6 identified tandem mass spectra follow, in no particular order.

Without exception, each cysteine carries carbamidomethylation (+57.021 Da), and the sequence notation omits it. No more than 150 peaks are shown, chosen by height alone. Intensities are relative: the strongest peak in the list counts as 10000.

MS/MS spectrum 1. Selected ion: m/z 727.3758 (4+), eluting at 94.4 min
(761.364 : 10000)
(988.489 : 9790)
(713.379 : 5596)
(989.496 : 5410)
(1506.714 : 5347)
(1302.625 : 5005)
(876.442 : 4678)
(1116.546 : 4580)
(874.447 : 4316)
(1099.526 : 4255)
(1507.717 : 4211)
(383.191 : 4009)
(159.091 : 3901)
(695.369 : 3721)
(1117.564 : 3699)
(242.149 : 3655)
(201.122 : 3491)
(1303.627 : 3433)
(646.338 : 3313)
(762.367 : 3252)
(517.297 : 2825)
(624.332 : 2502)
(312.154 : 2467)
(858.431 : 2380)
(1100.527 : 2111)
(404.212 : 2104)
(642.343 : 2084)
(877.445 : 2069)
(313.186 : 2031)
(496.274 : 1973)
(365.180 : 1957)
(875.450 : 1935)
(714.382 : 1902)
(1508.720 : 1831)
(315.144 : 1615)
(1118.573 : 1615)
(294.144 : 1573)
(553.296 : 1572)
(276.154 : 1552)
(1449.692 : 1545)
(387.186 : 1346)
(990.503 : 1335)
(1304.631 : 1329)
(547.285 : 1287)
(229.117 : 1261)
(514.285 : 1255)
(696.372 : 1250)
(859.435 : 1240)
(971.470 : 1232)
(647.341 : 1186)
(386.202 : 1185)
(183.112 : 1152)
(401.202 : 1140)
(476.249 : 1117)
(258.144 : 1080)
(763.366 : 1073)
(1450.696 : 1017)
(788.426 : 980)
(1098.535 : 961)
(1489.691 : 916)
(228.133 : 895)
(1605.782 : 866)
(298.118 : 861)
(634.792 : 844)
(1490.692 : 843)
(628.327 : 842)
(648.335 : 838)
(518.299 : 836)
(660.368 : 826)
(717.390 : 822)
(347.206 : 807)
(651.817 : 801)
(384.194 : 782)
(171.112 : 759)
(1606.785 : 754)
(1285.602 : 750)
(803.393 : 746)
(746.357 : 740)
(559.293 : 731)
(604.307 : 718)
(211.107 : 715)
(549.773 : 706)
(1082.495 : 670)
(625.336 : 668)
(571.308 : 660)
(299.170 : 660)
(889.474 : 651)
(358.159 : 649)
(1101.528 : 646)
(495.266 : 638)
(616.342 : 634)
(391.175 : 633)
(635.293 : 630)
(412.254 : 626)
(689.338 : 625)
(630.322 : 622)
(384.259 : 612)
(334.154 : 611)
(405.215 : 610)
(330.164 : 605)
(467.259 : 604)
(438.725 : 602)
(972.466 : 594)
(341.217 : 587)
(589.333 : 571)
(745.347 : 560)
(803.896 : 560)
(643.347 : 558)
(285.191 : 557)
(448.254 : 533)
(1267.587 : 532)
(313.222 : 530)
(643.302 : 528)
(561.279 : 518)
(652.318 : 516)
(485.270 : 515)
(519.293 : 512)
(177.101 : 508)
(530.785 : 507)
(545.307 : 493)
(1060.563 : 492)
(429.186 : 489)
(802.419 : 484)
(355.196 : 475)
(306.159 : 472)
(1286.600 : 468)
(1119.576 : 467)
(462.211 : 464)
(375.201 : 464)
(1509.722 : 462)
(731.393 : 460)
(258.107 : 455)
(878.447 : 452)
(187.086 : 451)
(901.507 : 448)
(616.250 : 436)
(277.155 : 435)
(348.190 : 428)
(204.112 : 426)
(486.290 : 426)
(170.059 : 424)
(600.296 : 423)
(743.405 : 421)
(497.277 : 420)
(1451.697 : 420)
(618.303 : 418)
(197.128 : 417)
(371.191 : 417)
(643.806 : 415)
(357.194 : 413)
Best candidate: EVTALGAAYLAGLAVGFWQNLDELQEK (confidence 0.99)
Formula: C133H204N32O41
Order taken from the database: E1-V2, L10-A11, G12-A14, E26-K27
What each peak is: y2 = 276.15 | y3 = 404.21 | y4 = 517.30 | y5 = 646.34 | y6 = 761.36 | y7 = 874.45 | y8 = 988.49 | y9 = 1116.55 | y10 = 1302.63 | y10++ = 651.82 | y11 = 1449.69 | y12 = 1506.71 | y13 = 1605.78 | y13++ = 803.39 | b2 = 229.12 | b3 = 330.16 | b4 = 401.20 | b5 = 514.29 | b6 = 571.31 | b7 = 642.34 | b8 = 713.38 | b9 = 876.44 | b11 = 1060.56 | y2-H2O = 258.14 | y3-H2O = 386.20 | y3-NH3 = 387.19 | y5-H2O = 628.33 | y8-NH3 = 971.47 | y9-H2O = 1098.54 | y9-NH3 = 1099.53 | y9-H2O++ = 549.77 | y10-NH3 = 1285.60 | y10-NH3++ = 643.30 | y12-NH3 = 1489.69 | y12-NH3++ = 745.35 | b2-H2O = 211.11 | b3-H2O = 312.15 | b4-H2O = 383.19 | b5-H2O = 496.27 | b6-H2O = 553.30 | b7-H2O = 624.33 | b8-H2O = 695.37 | b9-H2O = 858.43 | a2 = 201.12 | a5 = 486.29 | internal LG = 171.11 | internal NL = 228.13 | internal LQ = 242.15 | internal QE = 258.11 | internal YL = 277.16 | internal FW-CO = 306.16 | internal ALGA = 313.19 | internal WQ = 315.14 | internal FW = 334.15 | internal GLAV = 341.22 | internal AYL = 348.19 | internal LDE = 358.16 | internal ELQ = 371.19 | internal AVGF = 375.20 | internal GFW = 391.18 | internal YLAG = 405.22 | internal WQN = 429.19 | internal FWQ = 462.21 | imm(W) = 159.09 | b4-H2O iso1 = 384.19 | b5-H2O iso1 = 497.28 | y4 iso1 = 518.30 | b7-H2O iso1 = 625.34 | b7 iso1 = 643.35 | y10-NH3++ iso1 = 643.81 | y5 iso1 = 647.34 | y10++ iso1 = 652.32 | b8-H2O iso1 = 696.37 | b8 iso1 = 714.38 | y6 iso1 = 762.37 | y6 iso2 = 763.37 | y13++ iso1 = 803.90 | b9-H2O iso1 = 859.44 | y7 iso1 = 875.45 | b9 iso1 = 877.45 | b9 iso2 = 878.45 | y8-NH3 iso1 = 972.47 | y8 iso1 = 989.50 | y8 iso2 = 990.50 | y9-NH3 iso1 = 1100.53 | y9-NH3 iso2 = 1101.53 | y10-NH3 iso1 = 1286.60 | y10 iso1 = 1303.63 | y10 iso2 = 1304.63 | y11 iso1 = 1450.70 | y11 iso2 = 1451.70 | y12-NH3 iso1 = 1490.69 | y12 iso1 = 1507.72 | y12 iso2 = 1508.72 | y12 iso3 = 1509.72 | y13 iso1 = 1606.79

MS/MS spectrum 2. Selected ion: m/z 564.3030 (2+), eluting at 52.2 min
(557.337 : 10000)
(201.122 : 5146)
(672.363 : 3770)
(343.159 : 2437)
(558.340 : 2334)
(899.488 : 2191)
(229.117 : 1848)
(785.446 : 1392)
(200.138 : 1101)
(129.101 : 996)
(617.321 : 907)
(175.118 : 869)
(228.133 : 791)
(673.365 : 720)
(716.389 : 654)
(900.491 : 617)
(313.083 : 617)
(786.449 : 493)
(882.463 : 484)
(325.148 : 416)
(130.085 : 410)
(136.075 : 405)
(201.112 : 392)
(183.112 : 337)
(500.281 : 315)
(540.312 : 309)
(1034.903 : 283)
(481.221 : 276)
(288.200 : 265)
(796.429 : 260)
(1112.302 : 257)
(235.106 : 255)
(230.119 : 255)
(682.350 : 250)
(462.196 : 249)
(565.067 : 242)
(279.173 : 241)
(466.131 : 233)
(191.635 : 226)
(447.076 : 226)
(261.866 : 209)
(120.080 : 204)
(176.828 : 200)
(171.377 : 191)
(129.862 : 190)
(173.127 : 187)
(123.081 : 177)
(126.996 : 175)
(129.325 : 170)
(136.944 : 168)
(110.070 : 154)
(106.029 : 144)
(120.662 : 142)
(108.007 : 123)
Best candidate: DLNIDPATLR (confidence 0.99)
Formula: C48H82N14O17
Order taken from the database: D1-L2, P6-T8
What each peak is: y1 = 175.12 | y2 = 288.20 | y5 = 557.34 | y5++ = 279.17 | y6 = 672.36 | y7 = 785.45 | y8 = 899.49 | b2 = 229.12 | b3 = 343.16 | y5-NH3 = 540.31 | y8-NH3 = 882.46 | b3-H2O = 325.15 | a2 = 201.12 | internal LN-CO = 200.14 | internal LN = 228.13 | b2 iso1 = 230.12 | y5 iso1 = 558.34 | y6 iso1 = 673.37 | y7 iso1 = 786.45 | y8 iso1 = 900.49

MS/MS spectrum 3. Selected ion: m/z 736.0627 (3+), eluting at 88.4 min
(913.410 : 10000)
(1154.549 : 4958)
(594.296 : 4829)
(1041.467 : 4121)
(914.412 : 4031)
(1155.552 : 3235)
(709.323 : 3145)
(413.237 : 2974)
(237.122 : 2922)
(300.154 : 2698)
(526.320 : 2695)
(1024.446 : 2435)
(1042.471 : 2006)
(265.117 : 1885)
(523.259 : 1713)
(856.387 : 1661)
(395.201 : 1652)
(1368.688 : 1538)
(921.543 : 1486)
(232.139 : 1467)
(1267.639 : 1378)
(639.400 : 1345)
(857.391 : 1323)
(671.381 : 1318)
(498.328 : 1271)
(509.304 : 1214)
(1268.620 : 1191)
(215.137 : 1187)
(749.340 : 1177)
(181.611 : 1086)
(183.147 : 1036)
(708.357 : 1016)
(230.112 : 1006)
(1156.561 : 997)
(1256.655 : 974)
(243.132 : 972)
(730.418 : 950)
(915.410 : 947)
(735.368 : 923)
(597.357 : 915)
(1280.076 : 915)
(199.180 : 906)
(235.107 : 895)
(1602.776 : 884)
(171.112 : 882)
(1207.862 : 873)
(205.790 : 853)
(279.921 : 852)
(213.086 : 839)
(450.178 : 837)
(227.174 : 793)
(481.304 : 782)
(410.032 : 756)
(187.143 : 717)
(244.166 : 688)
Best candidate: GLELLIAQTILQGFDAQYGR (confidence 0.99)
Formula: C100H160N26O30
Order taken from the database: G1-L2, A7-Q8, G19-R20
What each peak is: y2 = 232.14 | y3 = 395.20 | y4 = 523.26 | y5 = 594.30 | y6 = 709.32 | y7 = 856.39 | y8 = 913.41 | y9 = 1041.47 | y10 = 1154.55 | y11 = 1267.64 | y12 = 1368.69 | b2 = 171.11 | b3 = 300.15 | b4 = 413.24 | b5 = 526.32 | b6 = 639.40 | y9-NH3 = 1024.45 | b9-H2O = 921.54 | a5 = 498.33 | internal TI-CO = 187.14 | internal LL-CO = 199.18 | internal TI = 215.14 | internal LL = 227.17 | internal QT = 230.11 | internal LE = 243.13 | y7 iso1 = 857.39 | y8 iso1 = 914.41 | y8 iso2 = 915.41 | y9 iso1 = 1042.47 | y10 iso1 = 1155.55 | y10 iso2 = 1156.56

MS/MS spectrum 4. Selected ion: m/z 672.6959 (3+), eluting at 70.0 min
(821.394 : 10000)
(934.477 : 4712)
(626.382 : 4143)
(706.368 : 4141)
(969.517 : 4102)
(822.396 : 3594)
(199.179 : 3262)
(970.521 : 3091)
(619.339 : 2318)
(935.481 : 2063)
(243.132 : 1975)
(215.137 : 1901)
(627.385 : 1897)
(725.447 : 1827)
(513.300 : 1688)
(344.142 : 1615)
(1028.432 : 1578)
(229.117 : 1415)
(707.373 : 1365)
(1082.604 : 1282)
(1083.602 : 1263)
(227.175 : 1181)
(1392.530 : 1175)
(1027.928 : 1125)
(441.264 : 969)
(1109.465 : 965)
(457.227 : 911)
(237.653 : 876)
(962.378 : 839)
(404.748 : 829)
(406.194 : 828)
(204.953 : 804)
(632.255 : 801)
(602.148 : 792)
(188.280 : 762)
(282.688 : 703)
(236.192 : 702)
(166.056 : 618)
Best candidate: GKDVLIVEDIIDSGNTLSK (confidence 0.90)
Formula: C87H150N22O32
Order taken from the database: G1-L5, E8-D9, G14-K19
What each peak is: y6 = 619.34 | y7 = 706.37 | y8 = 821.39 | y9 = 934.48 | b5 = 513.30 | b6 = 626.38 | b7 = 725.45 | b9 = 969.52 | b10 = 1082.60 | internal LI-CO = 199.18 | internal TL = 215.14 | internal LI = 227.18 | internal VE = 229.12 | internal VED = 344.14 | internal DVLI = 441.26 | internal IVED = 457.23 | b6 iso1 = 627.39 | y7 iso1 = 707.37 | y8 iso1 = 822.40 | y9 iso1 = 935.48 | b9 iso1 = 970.52 | b10 iso1 = 1083.60

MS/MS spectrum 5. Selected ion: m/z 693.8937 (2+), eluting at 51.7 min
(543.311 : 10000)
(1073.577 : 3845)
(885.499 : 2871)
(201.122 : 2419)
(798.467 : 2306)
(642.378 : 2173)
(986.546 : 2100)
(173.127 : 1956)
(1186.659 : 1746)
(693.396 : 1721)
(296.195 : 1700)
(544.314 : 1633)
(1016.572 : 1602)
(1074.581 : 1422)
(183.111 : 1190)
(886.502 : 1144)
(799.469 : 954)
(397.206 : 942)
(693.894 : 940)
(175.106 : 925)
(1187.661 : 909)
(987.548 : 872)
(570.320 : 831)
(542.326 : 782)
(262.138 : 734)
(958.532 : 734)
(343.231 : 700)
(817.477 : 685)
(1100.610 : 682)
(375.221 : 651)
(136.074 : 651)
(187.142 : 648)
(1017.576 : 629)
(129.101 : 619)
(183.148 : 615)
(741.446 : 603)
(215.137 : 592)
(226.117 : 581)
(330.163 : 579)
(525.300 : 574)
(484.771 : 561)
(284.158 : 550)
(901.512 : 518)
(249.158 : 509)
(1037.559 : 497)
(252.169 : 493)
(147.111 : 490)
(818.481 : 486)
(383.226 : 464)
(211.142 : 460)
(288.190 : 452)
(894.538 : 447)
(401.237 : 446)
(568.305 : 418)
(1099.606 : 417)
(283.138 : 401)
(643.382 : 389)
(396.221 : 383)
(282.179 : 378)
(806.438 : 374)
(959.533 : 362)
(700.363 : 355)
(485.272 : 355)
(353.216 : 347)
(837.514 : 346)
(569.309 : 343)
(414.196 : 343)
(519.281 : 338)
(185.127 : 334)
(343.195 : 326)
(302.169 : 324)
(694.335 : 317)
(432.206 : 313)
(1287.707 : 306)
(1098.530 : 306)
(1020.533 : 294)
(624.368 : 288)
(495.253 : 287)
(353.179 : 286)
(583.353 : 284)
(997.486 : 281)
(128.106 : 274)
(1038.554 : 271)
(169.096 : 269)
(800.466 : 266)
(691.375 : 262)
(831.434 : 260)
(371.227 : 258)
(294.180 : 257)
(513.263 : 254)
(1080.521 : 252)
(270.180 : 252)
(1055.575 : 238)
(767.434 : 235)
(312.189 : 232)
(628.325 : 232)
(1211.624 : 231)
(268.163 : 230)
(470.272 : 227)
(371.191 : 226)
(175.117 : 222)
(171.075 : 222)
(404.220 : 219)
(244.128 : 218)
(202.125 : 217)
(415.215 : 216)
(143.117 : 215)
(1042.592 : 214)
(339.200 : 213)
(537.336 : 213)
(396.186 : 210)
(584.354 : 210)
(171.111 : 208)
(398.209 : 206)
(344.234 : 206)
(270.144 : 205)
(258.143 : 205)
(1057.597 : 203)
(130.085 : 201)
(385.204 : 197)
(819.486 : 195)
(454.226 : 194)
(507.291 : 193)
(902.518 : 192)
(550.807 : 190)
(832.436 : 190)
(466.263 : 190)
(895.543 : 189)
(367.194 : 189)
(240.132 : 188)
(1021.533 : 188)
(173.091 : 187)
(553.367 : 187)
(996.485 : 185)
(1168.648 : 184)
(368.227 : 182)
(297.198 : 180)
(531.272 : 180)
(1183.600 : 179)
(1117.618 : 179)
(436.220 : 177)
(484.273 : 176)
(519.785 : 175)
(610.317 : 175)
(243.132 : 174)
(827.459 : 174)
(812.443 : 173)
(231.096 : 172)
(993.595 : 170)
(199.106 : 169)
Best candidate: VTLSTSGVVPALDK (confidence 0.99)
Formula: C61H107N15O21
Order taken from the database: P10-A11
What each peak is: y1 = 147.11 | y2 = 262.14 | y3 = 375.22 | y5 = 543.31 | y6 = 642.38 | y7 = 741.45 | y7++ = 371.23 | y8 = 798.47 | y9 = 885.50 | y10 = 986.55 | y11 = 1073.58 | y12 = 1186.66 | y13 = 1287.71 | b2 = 201.12 | b4 = 401.24 | y1-H2O = 129.10 | y1-NH3 = 130.09 | y2-H2O = 244.13 | y5-H2O = 525.30 | y6-H2O = 624.37 | y10-H2O++ = 484.77 | y11-H2O = 1055.58 | y12-H2O = 1168.65 | b2-H2O = 183.11 | b3-H2O = 296.20 | b4-H2O = 383.23 | b5-H2O = 484.27 | b7-H2O = 628.33 | a2 = 173.13 | precursor++ = 693.89 | internal PA = 169.10 | internal AL = 185.13 | internal TL-CO = 187.14 | internal TL = 215.14 | internal VPA = 268.16 | internal PAL = 282.18 | internal TLS-H2O = 284.16 | internal TLS = 302.17 | internal SGVV = 343.20 | internal GVVP = 353.22 | internal PALD = 397.21 | b2 iso1 = 202.13 | b3-H2O iso1 = 297.20 | internal PALD iso1 = 398.21 | y10-H2O++ iso1 = 485.27 | y5 iso1 = 544.31 | y6 iso1 = 643.38 | y8 iso1 = 799.47 | y8 iso2 = 800.47 | y9 iso1 = 886.50 | y10 iso1 = 987.55 | y11 iso1 = 1074.58 | y12 iso1 = 1187.66

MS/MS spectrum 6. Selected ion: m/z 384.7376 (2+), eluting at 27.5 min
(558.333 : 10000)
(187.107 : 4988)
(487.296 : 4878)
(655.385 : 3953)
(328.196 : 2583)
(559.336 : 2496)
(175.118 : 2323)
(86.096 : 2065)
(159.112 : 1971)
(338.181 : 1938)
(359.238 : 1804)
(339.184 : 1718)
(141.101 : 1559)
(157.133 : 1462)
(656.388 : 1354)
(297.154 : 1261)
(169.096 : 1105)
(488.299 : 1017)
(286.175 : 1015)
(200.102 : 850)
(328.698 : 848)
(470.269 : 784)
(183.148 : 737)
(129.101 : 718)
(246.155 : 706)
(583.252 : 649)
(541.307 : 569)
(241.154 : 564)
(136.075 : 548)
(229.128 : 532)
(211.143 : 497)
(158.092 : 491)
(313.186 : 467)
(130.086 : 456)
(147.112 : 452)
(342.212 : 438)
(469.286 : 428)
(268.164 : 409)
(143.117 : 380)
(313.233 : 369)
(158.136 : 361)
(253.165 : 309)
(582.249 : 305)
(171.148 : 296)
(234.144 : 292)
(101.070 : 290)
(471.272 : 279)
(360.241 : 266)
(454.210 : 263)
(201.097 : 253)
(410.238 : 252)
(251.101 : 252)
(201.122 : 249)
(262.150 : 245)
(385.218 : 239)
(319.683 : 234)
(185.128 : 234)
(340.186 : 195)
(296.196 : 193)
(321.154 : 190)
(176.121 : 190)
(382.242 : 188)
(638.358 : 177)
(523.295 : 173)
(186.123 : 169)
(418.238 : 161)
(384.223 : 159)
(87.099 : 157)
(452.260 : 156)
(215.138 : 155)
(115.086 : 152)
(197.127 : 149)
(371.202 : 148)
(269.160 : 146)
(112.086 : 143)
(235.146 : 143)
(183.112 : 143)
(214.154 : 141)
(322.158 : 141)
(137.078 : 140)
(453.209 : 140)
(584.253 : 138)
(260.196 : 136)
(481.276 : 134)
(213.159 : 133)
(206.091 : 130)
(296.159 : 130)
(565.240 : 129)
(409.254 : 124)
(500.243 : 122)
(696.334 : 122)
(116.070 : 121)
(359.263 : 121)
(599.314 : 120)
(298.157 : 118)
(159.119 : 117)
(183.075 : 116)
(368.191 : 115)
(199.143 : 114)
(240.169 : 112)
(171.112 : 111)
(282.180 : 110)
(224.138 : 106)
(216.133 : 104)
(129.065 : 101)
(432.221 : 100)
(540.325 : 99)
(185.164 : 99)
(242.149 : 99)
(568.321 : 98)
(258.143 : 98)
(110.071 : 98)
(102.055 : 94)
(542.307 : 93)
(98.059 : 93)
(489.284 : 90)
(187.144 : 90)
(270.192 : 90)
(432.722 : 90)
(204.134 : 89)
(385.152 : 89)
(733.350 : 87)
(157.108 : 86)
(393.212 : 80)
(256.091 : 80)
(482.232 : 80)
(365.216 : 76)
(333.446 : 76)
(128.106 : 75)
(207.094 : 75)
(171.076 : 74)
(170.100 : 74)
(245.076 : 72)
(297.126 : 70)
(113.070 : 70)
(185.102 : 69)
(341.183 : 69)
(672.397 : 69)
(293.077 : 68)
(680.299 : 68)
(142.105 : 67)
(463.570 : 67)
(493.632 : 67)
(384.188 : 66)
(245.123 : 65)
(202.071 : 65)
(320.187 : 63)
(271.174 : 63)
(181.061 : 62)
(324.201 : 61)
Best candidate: LPAQIAR (confidence 0.99)
Formula: C34H61N11O9
Order taken from the database: none
What each peak is: y1 = 175.12 | y2 = 246.16 | y3 = 359.24 | y4 = 487.30 | y5 = 558.33 | y6 = 655.39 | y6++ = 328.20 | b2 = 211.14 | b3 = 282.18 | b4 = 410.24 | y1-H2O = 157.11 | y1-NH3 = 158.09 | y2-NH3 = 229.13 | y3-NH3 = 342.21 | y4-H2O = 469.29 | y4-NH3 = 470.27 | y5-NH3 = 541.31 | y6-NH3 = 638.36 | y6-NH3++ = 319.68 | b4-NH3 = 393.21 | a2 = 183.15 | a4 = 382.24 | internal PA-CO = 141.10 | internal IA-CO = 157.13 | internal PA = 169.10 | internal IA = 185.13 | internal AQ = 200.10 | internal QI-CO = 214.15 | internal QI = 242.15 | internal PAQ = 297.15 | internal AQI = 313.19 | internal AQIA = 384.22 | internal PAQIA = 481.28 | imm(L/I) = 86.10 | imm(Q) = 101.07 | imm(R-NH3) = 112.09 | imm(L/I) iso1 = 87.10 | internal PA-CO iso1 = 142.11 | internal IA-CO iso1 = 158.14 | internal PA iso1 = 170.10 | y1 iso1 = 176.12 | internal PAQ iso1 = 298.16 | y6-NH3++ iso1 = 320.19 | y6++ iso1 = 328.70 | y3 iso1 = 360.24 | y4-NH3 iso1 = 471.27 | y4 iso1 = 488.30 | y5-NH3 iso1 = 542.31 | y5 iso1 = 559.34 | y6 iso1 = 656.39

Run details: Peptides were generated by digestion with trypsin. The peptide ions were fragmented by HCD; the mass spectrometer was Orbitrap Fusion Lumos.